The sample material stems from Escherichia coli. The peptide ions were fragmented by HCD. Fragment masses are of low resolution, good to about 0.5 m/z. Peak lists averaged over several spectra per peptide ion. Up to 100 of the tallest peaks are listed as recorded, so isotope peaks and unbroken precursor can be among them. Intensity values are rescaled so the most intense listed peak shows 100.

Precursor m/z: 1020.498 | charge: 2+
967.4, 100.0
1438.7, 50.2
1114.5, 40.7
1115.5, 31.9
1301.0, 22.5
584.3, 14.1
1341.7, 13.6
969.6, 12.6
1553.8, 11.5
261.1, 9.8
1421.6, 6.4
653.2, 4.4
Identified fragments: b5-H2O 584.3, y8 967.4, y9 1114.5, y9 13C 1115.5, y11 1341.7, y12-NH3 1421.6, y12 1438.7
Ranked matches:
1) QVIFNPNLFPYENMEGK, very likely, 90%
Matched intensity: 81%
Cleavages seen: 4 of 16
Protein: UPF0227 protein YcfP (ycfP, P0A8E1)
Residues: 85-101
Species: Escherichia coli